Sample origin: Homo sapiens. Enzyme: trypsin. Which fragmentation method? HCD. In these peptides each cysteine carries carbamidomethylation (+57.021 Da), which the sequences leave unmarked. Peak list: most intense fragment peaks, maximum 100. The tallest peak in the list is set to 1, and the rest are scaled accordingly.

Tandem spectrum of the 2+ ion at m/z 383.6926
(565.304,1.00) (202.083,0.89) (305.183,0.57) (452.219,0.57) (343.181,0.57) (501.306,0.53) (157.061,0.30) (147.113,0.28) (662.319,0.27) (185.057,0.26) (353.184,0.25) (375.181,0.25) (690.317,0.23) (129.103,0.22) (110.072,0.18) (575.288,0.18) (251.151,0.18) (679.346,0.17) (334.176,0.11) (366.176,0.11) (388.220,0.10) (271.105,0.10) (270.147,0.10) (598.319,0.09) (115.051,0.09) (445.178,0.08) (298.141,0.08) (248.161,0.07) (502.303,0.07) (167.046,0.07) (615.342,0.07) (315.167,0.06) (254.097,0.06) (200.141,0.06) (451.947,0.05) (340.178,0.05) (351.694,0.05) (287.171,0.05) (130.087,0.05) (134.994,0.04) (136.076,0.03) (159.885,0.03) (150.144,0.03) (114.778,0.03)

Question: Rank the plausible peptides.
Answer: SNLM[Oxidation]GTK
Estimated confidence: 0.99

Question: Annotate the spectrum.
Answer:
- y1 +K, 147.113
- y2 +T, 248.161
- y3 +G, 305.183
- y4 +M[Oxidation], 452.219
- y5 +L, 565.304
- y6 +N, 679.346
- y6^2, 340.178
- b2 +SN, 202.083
- b3 +L, 315.167
- y1-H2O, 129.103
- y1-NH3, 130.087
- y4-CH4SO, 388.220
- y5-CH4SO, 501.306
- y6-NH3, 662.319
- b2-NH3, 185.057
- b3-NH3, 298.141
- b4-NH3, 445.178
- a3, 287.171
- precursor-CH4SO^2, 351.694
- precursor-NH3^2, 375.181

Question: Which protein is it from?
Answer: Tubby-related protein 3 (TULP3, O75386), residues 271 to 277 (shared; other genes: 1).

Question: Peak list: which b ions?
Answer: b2 and b3.

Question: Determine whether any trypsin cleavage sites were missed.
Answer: None were missed.

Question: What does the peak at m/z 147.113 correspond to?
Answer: The peak at m/z 147.113 is assigned to y1, which represents the last residue (K), charge 1+.